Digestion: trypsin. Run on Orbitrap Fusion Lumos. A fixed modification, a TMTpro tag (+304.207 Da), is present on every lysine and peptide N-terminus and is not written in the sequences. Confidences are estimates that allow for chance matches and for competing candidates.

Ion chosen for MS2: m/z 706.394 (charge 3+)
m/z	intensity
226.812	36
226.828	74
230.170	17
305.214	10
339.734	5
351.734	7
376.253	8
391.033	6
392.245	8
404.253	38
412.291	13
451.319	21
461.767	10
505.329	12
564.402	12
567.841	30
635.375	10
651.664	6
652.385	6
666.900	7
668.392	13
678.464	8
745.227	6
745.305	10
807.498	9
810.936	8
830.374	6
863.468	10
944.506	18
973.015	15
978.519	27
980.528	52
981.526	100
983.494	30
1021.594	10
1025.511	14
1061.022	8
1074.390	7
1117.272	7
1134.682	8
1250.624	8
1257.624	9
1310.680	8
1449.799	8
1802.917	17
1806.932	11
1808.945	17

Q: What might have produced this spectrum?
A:
#1 SLYEADLVDEAKR (99%)

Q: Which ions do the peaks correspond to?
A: 305.21 (whole tag) | 339.73 (y3++) | 392.25 (b1) | 404.25 (y4++) | 461.77 (y5++) | 505.33 (b2) | 567.84 (y7++) | 668.39 (b3) | 678.46 (y3) | 807.50 (y4) | 863.47 (y12++) | 983.49 (b6) | 1021.59 (y6) | 1134.68 (y7) | 1310.68 (b9)

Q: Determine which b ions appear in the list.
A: b1, b2, b3, b6 and b9.